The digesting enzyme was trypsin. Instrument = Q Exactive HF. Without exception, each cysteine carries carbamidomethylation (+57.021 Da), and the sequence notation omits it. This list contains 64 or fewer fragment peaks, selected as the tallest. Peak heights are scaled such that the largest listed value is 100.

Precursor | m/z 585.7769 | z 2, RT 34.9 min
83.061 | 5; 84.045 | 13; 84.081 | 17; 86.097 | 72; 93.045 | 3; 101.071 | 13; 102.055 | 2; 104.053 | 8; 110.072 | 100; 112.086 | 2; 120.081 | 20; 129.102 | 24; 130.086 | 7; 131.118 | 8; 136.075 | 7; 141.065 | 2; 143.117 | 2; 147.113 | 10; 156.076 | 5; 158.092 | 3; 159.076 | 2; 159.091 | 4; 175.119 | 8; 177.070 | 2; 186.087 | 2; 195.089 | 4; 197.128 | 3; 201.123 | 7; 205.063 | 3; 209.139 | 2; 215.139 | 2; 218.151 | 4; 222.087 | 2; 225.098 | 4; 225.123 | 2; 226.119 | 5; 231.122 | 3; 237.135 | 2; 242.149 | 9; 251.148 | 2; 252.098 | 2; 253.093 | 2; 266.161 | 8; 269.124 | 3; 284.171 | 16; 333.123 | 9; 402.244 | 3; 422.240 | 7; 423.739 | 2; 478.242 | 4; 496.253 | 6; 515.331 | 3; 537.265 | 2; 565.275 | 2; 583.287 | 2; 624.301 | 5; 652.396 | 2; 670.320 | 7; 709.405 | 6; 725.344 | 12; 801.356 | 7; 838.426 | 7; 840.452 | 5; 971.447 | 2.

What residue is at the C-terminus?
Residue: lysine (K).

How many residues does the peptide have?
Its length is 11 residues.

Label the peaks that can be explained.
imm. L/I	86.10
y1-H2O	129.10
imm. F	120.08
imm. K-NH3	84.08
imm. Q	101.07
imm. Q-NH3	84.05
y7	725.34
y1	147.11
b3	333.12
imm. M	104.05
y2-NH3	201.12
y4	422.24
y1-NH3	130.09
y8	838.43
y6	624.30
y2	218.15
b2	205.06
b3-CH4SO	269.12
a2	177.07
b2-CH4SO	141.07
y5	537.27

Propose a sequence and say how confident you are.
M[+15.9949]GQITSDGFAK
Confidence: 0.99
Runners-up: -

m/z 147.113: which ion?
m/z 147.113 corresponds to y1, i.e. the last residue (K), charge 1+.